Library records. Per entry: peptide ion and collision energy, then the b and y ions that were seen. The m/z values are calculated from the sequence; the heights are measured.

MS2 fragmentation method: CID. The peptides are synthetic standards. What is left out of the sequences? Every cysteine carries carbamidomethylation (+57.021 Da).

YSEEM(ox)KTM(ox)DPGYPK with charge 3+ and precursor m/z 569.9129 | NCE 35
peak_mz:729.318 h:1.00 assignment:y12(2+)
peak_mz:772.834 h:0.67 assignment:y13(2+)
peak_mz:561.303 h:0.61 assignment:y5
peak_mz:664.797 h:0.22 assignment:y11(2+)
peak_mz:600.275 h:0.15 assignment:y10(2+)
peak_mz:251.103 h:0.13 assignment:b2
peak_mz:656.223 h:0.13 assignment:b5
peak_mz:244.166 h:0.06 assignment:y2
peak_mz:676.330 h:0.06 assignment:y6
peak_mz:526.758 h:0.05 assignment:y9(2+)
peak_mz:732.786 h:0.04 assignment:b12(2+)
peak_mz:516.704 h:0.04 assignment:b8(2+)
peak_mz:462.710 h:0.04 assignment:y8(2+)
peak_mz:509.188 h:0.03 assignment:b4
peak_mz:823.365 h:0.03 assignment:y7
peak_mz:784.318 h:0.02 assignment:b6
peak_mz:412.186 h:0.02 assignment:y7(2+)
peak_mz:281.155 h:0.02 assignment:y5(2+)
peak_mz:380.145 h:0.02 assignment:b3
peak_mz:924.413 h:0.02 assignment:y8
peak_mz:781.313 h:0.01 assignment:b13(2+)
peak_mz:443.187 h:0.01 assignment:b7(2+)
peak_mz:464.250 h:0.01 assignment:y4
peak_mz:407.229 h:0.01 assignment:y3
peak_mz:338.669 h:0.01 assignment:y6(2+)
peak_mz:651.255 h:0.01 assignment:b11(2+)
peak_mz:885.366 h:0.01 assignment:b7
peak_mz:1147.428 h:0.01 assignment:b9
peak_mz:1301.502 h:0.01 assignment:b11
peak_mz:392.663 h:0.01 assignment:b6(2+)
peak_mz:1052.508 h:0.01 assignment:y9
peak_mz:574.218 h:0.01 assignment:b9(2+)
peak_mz:1032.401 h:0.01 assignment:b8
peak_mz:1464.566 h:0.01 assignment:b12
peak_mz:204.118 h:0.01 assignment:y3(2+)

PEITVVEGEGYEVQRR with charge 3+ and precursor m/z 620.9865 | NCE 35
peak_mz:817.928 h:1.00 assignment:y14(2+)
peak_mz:761.386 h:0.63 assignment:y13(2+)
peak_mz:661.328 h:0.33 assignment:y11(2+)
peak_mz:882.450 h:0.24 assignment:y15(2+)
peak_mz:710.863 h:0.21 assignment:y12(2+)
peak_mz:227.103 h:0.09 assignment:b2
peak_mz:547.273 h:0.09 assignment:y9(2+)
peak_mz:611.794 h:0.07 assignment:y10(2+)
peak_mz:340.187 h:0.05 assignment:b3
peak_mz:454.241 h:0.03 assignment:y7(2+)
peak_mz:540.303 h:0.02 assignment:b5
peak_mz:441.234 h:0.02 assignment:b4
peak_mz:558.347 h:0.01 assignment:y4
peak_mz:639.371 h:0.01 assignment:b6
peak_mz:768.414 h:0.01 assignment:b7
peak_mz:518.762 h:0.01 assignment:y8(2+)
peak_mz:907.474 h:0.01 assignment:y7
peak_mz:843.920 h:0.01 assignment:b15(2+)
peak_mz:279.677 h:0.01 assignment:y4(2+)
peak_mz:825.435 h:0.01 assignment:b8
peak_mz:687.390 h:0.01 assignment:y5
peak_mz:425.730 h:0.01 assignment:y6(2+)
peak_mz:459.279 h:0.01 assignment:y3
peak_mz:954.478 h:0.01 assignment:b9
peak_mz:850.453 h:0.01 assignment:y6
peak_mz:1093.538 h:0.01 assignment:y9
peak_mz:230.143 h:0.01 assignment:y3(2+)
peak_mz:1011.499 h:0.01 assignment:b10
peak_mz:344.198 h:0.01 assignment:y5(2+)
peak_mz:331.220 h:0.01 assignment:y2
peak_mz:1036.517 h:0.01 assignment:y8
peak_mz:1402.674 h:0.01 assignment:b13
peak_mz:175.119 h:0.01 assignment:y1
peak_mz:1174.563 h:0.01 assignment:b11
peak_mz:1222.581 h:0.01 assignment:y10

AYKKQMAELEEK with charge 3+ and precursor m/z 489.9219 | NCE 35
peak_mz:617.329 h:1.00 assignment:y10(2+)
peak_mz:596.805 h:0.69 assignment:b10(2+)
peak_mz:661.326 h:0.55 assignment:b11(2+)
peak_mz:647.325 h:0.46 assignment:y5
peak_mz:718.362 h:0.41 assignment:y6
peak_mz:518.282 h:0.38 assignment:y4
peak_mz:276.155 h:0.34 assignment:y2
peak_mz:553.282 h:0.33 assignment:y9(2+)
peak_mz:475.742 h:0.18 assignment:b8(2+)
peak_mz:235.108 h:0.15 assignment:b2
peak_mz:698.861 h:0.15 assignment:y11(2+)
peak_mz:619.356 h:0.15 assignment:b5
peak_mz:532.284 h:0.09 assignment:b9(2+)
peak_mz:405.198 h:0.08 assignment:y3
peak_mz:375.702 h:0.08 assignment:b6(2+)
peak_mz:849.402 h:0.08 assignment:y7
peak_mz:750.397 h:0.08 assignment:b6
peak_mz:147.113 h:0.07 assignment:y1
peak_mz:425.205 h:0.07 assignment:y7(2+)
peak_mz:411.221 h:0.06 assignment:b7(2+)
peak_mz:950.476 h:0.04 assignment:b8
peak_mz:821.434 h:0.04 assignment:b7
peak_mz:977.461 h:0.04 assignment:y8
peak_mz:310.182 h:0.03 assignment:b5(2+)
peak_mz:359.685 h:0.02 assignment:y6(2+)
peak_mz:363.203 h:0.02 assignment:b3
peak_mz:203.103 h:0.02 assignment:y3(2+)
peak_mz:1063.560 h:0.02 assignment:b9
peak_mz:1105.556 h:0.02 assignment:y9
peak_mz:324.166 h:0.01 assignment:y5(2+)
peak_mz:246.152 h:0.01 assignment:b4(2+)
peak_mz:1192.603 h:0.01 assignment:b10
peak_mz:182.105 h:0.01 assignment:b3(2+)

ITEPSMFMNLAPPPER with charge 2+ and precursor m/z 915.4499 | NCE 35
peak_mz:595.320 h:1.00 assignment:y5
peak_mz:1235.580 h:0.53 assignment:b11
peak_mz:743.863 h:0.18 assignment:y13(2+)
peak_mz:666.357 h:0.16 assignment:y6
peak_mz:1164.543 h:0.08 assignment:b10
peak_mz:1171.593 h:0.06 assignment:y10
peak_mz:1486.718 h:0.05 assignment:y13
peak_mz:893.484 h:0.05 assignment:y8
peak_mz:498.267 h:0.05 assignment:y4
peak_mz:1024.524 h:0.05 assignment:y9
peak_mz:808.384 h:0.04 assignment:y14(2+)
peak_mz:1051.459 h:0.03 assignment:b9
peak_mz:1332.633 h:0.03 assignment:b12
peak_mz:779.441 h:0.02 assignment:y7
peak_mz:806.375 h:0.02 assignment:b7
peak_mz:1655.781 h:0.01 assignment:b15
peak_mz:1302.633 h:0.01 assignment:y11
peak_mz:659.307 h:0.01 assignment:b6
peak_mz:401.214 h:0.01 assignment:y3
peak_mz:937.416 h:0.01 assignment:b8
peak_mz:1389.665 h:0.01 assignment:y12
peak_mz:858.908 h:0.01 assignment:y15(2+)
peak_mz:1429.685 h:0.01 assignment:b13
peak_mz:528.266 h:0.01 assignment:b5
peak_mz:1615.761 h:0.01 assignment:y14
peak_mz:344.182 h:0.01 assignment:b3
peak_mz:1526.738 h:0.01 assignment:b14
peak_mz:586.300 h:0.01 assignment:y10(2+)
peak_mz:447.246 h:0.01 assignment:y8(2+)
peak_mz:512.766 h:0.01 assignment:y9(2+)
peak_mz:1716.808 h:0.01 assignment:y15
peak_mz:441.234 h:0.01 assignment:b4
peak_mz:651.820 h:0.01 assignment:y11(2+)
peak_mz:695.336 h:0.01 assignment:y12(2+)

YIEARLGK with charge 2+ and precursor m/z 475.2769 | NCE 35
peak_mz:673.399 h:1.00 assignment:y6
peak_mz:544.357 h:0.19 assignment:y5
peak_mz:277.155 h:0.18 assignment:b2
peak_mz:393.745 h:0.08 assignment:y7(2+)
peak_mz:803.441 h:0.05 assignment:b7
peak_mz:786.483 h:0.05 assignment:y7
peak_mz:337.203 h:0.04 assignment:y6(2+)
peak_mz:406.197 h:0.04 assignment:b3
peak_mz:633.336 h:0.03 assignment:b5
peak_mz:204.134 h:0.03 assignment:y2
peak_mz:746.420 h:0.03 assignment:b6
peak_mz:317.171 h:0.02 assignment:b5(2+)
peak_mz:317.218 h:0.02 assignment:y3
peak_mz:147.113 h:0.01 assignment:y1
peak_mz:272.682 h:0.01 assignment:y5(2+)
peak_mz:402.224 h:0.01 assignment:b7(2+)
peak_mz:373.713 h:0.01 assignment:b6(2+)
peak_mz:237.163 h:0.01 assignment:y4(2+)

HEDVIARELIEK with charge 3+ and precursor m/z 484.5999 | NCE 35
peak_mz:653.344 h:1.00 assignment:b11(2+)
peak_mz:657.867 h:0.78 assignment:y11(2+)
peak_mz:588.822 h:0.65 assignment:b10(2+)
peak_mz:475.738 h:0.62 assignment:b8(2+)
peak_mz:593.346 h:0.42 assignment:y10(2+)
peak_mz:535.832 h:0.41 assignment:y9(2+)
peak_mz:532.280 h:0.28 assignment:b9(2+)
peak_mz:382.136 h:0.15 assignment:b3
peak_mz:267.109 h:0.13 assignment:b2
peak_mz:594.288 h:0.10 assignment:b5
peak_mz:411.217 h:0.07 assignment:b7(2+)
peak_mz:147.113 h:0.06 assignment:y1
peak_mz:276.155 h:0.06 assignment:y2
peak_mz:631.366 h:0.05 assignment:y5
peak_mz:389.239 h:0.05 assignment:y3
peak_mz:502.324 h:0.04 assignment:y4
peak_mz:821.426 h:0.04 assignment:b7
peak_mz:665.325 h:0.03 assignment:b6
peak_mz:1063.553 h:0.03 assignment:b9
peak_mz:241.106 h:0.03 assignment:b4(2+)
peak_mz:316.187 h:0.02 assignment:y5(2+)
peak_mz:394.237 h:0.02 assignment:y6(2+)
peak_mz:333.166 h:0.02 assignment:b6(2+)
peak_mz:429.756 h:0.01 assignment:y7(2+)
peak_mz:297.648 h:0.01 assignment:b5(2+)
peak_mz:191.572 h:0.01 assignment:b3(2+)
peak_mz:195.123 h:0.01 assignment:y3(2+)
peak_mz:858.504 h:0.01 assignment:y7
peak_mz:950.469 h:0.01 assignment:b8
peak_mz:787.467 h:0.01 assignment:y6
peak_mz:1176.637 h:0.01 assignment:b10
peak_mz:1070.657 h:0.01 assignment:y9
peak_mz:971.588 h:0.01 assignment:y8
peak_mz:138.581 h:0.01 assignment:y2(2+)
peak_mz:486.298 h:0.01 assignment:y8(2+)

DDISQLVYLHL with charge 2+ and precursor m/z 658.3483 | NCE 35
peak_mz:545.308 h:1.00 assignment:y4
peak_mz:771.388 h:0.63 assignment:b7
peak_mz:592.801 h:0.30 assignment:b10(2+)
peak_mz:972.551 h:0.22 assignment:y8
peak_mz:644.377 h:0.20 assignment:y5
peak_mz:757.461 h:0.15 assignment:y6
peak_mz:672.320 h:0.12 assignment:b6
peak_mz:1047.536 h:0.12 assignment:b9
peak_mz:269.161 h:0.08 assignment:y2
peak_mz:543.321 h:0.07 assignment:y9(2+)
peak_mz:934.452 h:0.07 assignment:b8
peak_mz:885.519 h:0.06 assignment:y7
peak_mz:382.245 h:0.06 assignment:y3
peak_mz:344.145 h:0.05 assignment:b3
peak_mz:559.236 h:0.04 assignment:b5
peak_mz:431.177 h:0.03 assignment:b4
peak_mz:1085.635 h:0.02 assignment:y9
peak_mz:1184.595 h:0.01 assignment:b10
peak_mz:231.061 h:0.01 assignment:b2
peak_mz:486.779 h:0.01 assignment:y8(2+)
peak_mz:443.263 h:0.01 assignment:y7(2+)
peak_mz:600.835 h:0.01 assignment:y10(2+)
peak_mz:379.234 h:0.01 assignment:y6(2+)
peak_mz:1200.662 h:0.01 assignment:y10

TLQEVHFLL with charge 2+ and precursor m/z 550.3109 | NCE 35
peak_mz:484.764 h:1.00 assignment:b8(2+)
peak_mz:885.483 h:0.62 assignment:y7
peak_mz:443.245 h:0.44 assignment:y7(2+)
peak_mz:968.520 h:0.43 assignment:b8
peak_mz:757.424 h:0.24 assignment:y6
peak_mz:215.139 h:0.17 assignment:b2
peak_mz:529.313 h:0.17 assignment:y4
peak_mz:855.436 h:0.11 assignment:b7
peak_mz:428.222 h:0.09 assignment:b7(2+)
peak_mz:628.382 h:0.09 assignment:y5
peak_mz:708.367 h:0.08 assignment:b6
peak_mz:571.309 h:0.07 assignment:b5
peak_mz:472.240 h:0.06 assignment:b4
peak_mz:343.198 h:0.05 assignment:b3
peak_mz:499.787 h:0.04 assignment:y8(2+)
peak_mz:392.254 h:0.04 assignment:y3
peak_mz:245.186 h:0.03 assignment:y2
peak_mz:998.567 h:0.01 assignment:y8
peak_mz:379.216 h:0.01 assignment:y6(2+)

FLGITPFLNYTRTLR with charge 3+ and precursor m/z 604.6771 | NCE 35
peak_mz:776.434 h:1.00 assignment:b7
peak_mz:776.436 h:1.00 assignment:y13(2+)
peak_mz:691.383 h:0.33 assignment:y11(2+)
peak_mz:640.859 h:0.11 assignment:y10(2+)
peak_mz:261.160 h:0.08 assignment:b2
peak_mz:592.333 h:0.05 assignment:y9(2+)
peak_mz:747.925 h:0.04 assignment:y12(2+)
peak_mz:431.265 h:0.04 assignment:b4
peak_mz:832.978 h:0.03 assignment:y14(2+)
peak_mz:532.313 h:0.03 assignment:b5
peak_mz:318.181 h:0.03 assignment:b3
peak_mz:518.799 h:0.01 assignment:y8(2+)
peak_mz:819.456 h:0.01 assignment:b14(2+)
peak_mz:545.352 h:0.01 assignment:y4
peak_mz:646.399 h:0.01 assignment:y5
peak_mz:629.366 h:0.01 assignment:b6
peak_mz:462.257 h:0.01 assignment:y7(2+)
peak_mz:405.235 h:0.01 assignment:y6(2+)
peak_mz:389.251 h:0.01 assignment:y3
peak_mz:762.914 h:0.01 assignment:b13(2+)
peak_mz:809.463 h:0.01 assignment:y6
peak_mz:273.180 h:0.01 assignment:y4(2+)
peak_mz:288.203 h:0.01 assignment:y2
peak_mz:175.119 h:0.01 assignment:y1
peak_mz:889.518 h:0.01 assignment:b8
peak_mz:195.129 h:0.01 assignment:y3(2+)
peak_mz:923.506 h:0.01 assignment:y7
peak_mz:1003.561 h:0.01 assignment:b9
peak_mz:1166.625 h:0.01 assignment:b10